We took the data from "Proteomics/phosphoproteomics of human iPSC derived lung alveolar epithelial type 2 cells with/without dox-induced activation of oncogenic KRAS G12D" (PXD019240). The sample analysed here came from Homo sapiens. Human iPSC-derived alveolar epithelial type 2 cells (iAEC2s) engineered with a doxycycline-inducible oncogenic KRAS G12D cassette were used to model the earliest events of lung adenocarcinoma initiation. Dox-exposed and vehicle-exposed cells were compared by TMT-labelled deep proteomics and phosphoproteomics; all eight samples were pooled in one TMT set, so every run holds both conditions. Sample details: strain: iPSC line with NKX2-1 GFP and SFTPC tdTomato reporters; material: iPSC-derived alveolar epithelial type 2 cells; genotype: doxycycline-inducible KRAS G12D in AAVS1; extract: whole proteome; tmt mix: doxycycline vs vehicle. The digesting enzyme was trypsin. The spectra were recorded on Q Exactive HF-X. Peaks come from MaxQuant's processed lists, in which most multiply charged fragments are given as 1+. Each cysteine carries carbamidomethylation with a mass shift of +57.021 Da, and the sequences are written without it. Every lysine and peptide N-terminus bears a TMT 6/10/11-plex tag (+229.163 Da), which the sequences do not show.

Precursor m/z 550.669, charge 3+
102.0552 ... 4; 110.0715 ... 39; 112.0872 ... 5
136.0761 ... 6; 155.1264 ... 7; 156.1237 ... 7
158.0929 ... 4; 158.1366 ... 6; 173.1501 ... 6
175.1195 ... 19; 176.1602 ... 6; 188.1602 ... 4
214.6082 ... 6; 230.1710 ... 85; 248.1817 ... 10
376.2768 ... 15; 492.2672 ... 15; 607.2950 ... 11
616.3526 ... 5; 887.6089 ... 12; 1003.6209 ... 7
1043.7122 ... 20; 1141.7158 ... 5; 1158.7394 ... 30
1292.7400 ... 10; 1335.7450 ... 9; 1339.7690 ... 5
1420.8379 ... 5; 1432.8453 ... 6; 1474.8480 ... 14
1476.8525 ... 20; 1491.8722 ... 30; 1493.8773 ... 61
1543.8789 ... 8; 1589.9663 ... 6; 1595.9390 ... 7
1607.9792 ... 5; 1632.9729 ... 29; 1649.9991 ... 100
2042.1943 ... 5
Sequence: FDDRPKGK
Confidence in the match: confident
Mods: only the fixed ones
From protein: FMR1-interacting protein NUFIP2 (NUFIP2, Q7Z417)
Residues: 315-322
Precursor neutral mass: 1648.985 Da
Order not shown by the fragments: F1-D2, P5-G7
Peak annotations:
1650.00 precursor
230.17 intact tag
1158.74 y6
1043.71 y5
492.27 b2
376.28 y1
887.61 y4
607.30 b3
1141.72 y6-NH3
112.09 R-NH3 immonium